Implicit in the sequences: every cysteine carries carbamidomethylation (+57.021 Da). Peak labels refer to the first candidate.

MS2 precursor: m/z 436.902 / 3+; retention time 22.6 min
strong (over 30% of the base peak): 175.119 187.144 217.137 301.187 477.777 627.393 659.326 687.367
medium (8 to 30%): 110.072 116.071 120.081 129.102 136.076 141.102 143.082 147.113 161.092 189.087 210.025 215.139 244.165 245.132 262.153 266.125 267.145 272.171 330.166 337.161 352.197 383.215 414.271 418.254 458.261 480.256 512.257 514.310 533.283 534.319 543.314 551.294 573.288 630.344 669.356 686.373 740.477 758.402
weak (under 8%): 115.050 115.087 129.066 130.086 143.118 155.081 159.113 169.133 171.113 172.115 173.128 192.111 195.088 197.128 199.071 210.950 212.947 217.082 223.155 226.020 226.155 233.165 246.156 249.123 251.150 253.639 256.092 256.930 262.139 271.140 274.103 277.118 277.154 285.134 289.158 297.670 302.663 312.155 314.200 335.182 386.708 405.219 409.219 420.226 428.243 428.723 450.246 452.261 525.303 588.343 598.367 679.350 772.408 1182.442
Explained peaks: 147.113 [y1]; 244.165 [y2]; 301.187 [y3]; 414.271 [y4]; 543.314 [y5]; 630.344 [y6]; 687.367 [y7]; 758.402 [y8]; 215.139 [b2]; 352.197 [b3]; 409.219 [b4]; 480.256 [b5]; 551.294 [b6]; 679.350 [b8]; 129.102 [y1-H2O]; 130.086 [y1-NH3]; 226.155 [y2-H2O]; 525.303 [y5-H2O]; 669.356 [y7-H2O]; 335.182 [y7-H2O 2+]; 197.128 [b2-H2O]; 533.283 [b6-H2O]; 267.145 [b6-H2O 2+]; 302.663 [b7-H2O 2+]; 187.144 [a2]; 452.261 [a5]; 256.092 [internal-GSE-H2O]; 266.125 [internal-HGA]; 271.140 [internal-GAAA]; 274.103 [internal-GSE]; 312.155 [internal-SEI-H2O]; 330.166 [internal-SEI]; 337.161 [internal-HGAA]; 110.072 [imm. H]
Suggested sequence: TIHGAAAGSEIGPK [0.99]
Modifications: none
Intensity explained: 46%
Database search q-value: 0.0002
Protein match: SGNH hydrolase-type esterase domain (A0A0F7SKQ8)
Species: Phaffia rhodozyma

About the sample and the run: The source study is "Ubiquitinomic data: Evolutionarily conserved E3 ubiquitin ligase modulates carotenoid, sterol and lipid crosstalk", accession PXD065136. The sample material stems from Phaffia rhodozyma. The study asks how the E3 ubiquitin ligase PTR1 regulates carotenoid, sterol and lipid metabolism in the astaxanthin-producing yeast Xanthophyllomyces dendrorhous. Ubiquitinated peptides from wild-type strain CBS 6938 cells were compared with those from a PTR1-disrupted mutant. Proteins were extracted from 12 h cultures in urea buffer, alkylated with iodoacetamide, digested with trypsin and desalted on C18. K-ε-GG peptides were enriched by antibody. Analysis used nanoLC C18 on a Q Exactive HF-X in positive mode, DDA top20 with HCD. Experimental condition: strain: CBS 6938; genotype: wild type; material: cells; time: 12 h culture; extract: K-ε-GG ubiquitin remnant peptide enrichment. Proteins were subjected to digestion with trypsin. Tandem mass spectra were obtained on Q Exactive HF-X by means of HCD fragmentation.